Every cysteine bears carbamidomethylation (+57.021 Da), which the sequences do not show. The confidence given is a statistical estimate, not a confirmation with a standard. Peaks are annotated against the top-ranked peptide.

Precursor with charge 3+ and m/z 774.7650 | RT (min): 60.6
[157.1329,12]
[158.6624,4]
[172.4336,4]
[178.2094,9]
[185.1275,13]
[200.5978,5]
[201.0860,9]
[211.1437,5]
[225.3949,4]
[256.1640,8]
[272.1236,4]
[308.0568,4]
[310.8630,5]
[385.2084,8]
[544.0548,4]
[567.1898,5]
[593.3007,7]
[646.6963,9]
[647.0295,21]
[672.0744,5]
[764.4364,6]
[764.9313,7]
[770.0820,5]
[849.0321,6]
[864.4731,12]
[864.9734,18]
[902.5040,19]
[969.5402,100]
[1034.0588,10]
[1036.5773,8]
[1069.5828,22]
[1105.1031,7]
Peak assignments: 593.30 -> y5 | 902.50 -> y8 | 764.44 -> y13^2 | 864.47 -> y15^2 | 969.54 -> y17^2 | 1034.06 -> y18^2 | 1069.58 -> y19^2 | 1105.10 -> y20^2 | 185.13 -> b2 | 256.16 -> b3 | 385.21 -> b4 | 1036.58 -> b10 | 157.13 -> a2 | 201.09 -> int. AE | 211.14 -> int. PL | 272.12 -> int. AAE | 764.93 -> y13^2 13C | 864.97 -> y15^2 13C
Sequences that fit:
1. LAAEPLAELQLRDPLVFSSPR (strong, 90%)
Mods: none; Formula: C105H172N28O31; Theoretical neutral mass: 2321.2743 Da; Explained intensity: 75%; Backbone bonds with an ion: 9 of 20; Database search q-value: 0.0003; Protein match: Phosphoglycerate mutase family protein (MSMEG_1926, A0QTQ4); Location: 42-62; Species: Mycolicibacterium smegmatis; Observed mass: 2321.273 Da; Residues whose order the peaks leave open: P5-L6, A7-E8, L9-Q10, L11-D13, P14-V16, F17-R21

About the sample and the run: Origin (species): Mycolicibacterium smegmatis. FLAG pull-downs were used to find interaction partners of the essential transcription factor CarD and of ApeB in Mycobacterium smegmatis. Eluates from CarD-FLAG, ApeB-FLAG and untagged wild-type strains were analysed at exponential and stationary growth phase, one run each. Conditions of this sample: material: cells; genotype: ApeB-FLAG; treatment: anhydrotetracycline induction; dose: 10 ng/mL anhydrotetracycline; time: exponential phase (6 h); medium: Middlebrook 7H9 with 0.2% glycerol and 0.05% Tween 80; extract: anti-FLAG immunoprecipitation eluate. The digesting enzyme was trypsin. Instrument: Orbitrap Fusion Lumos; fragmentation: HCD.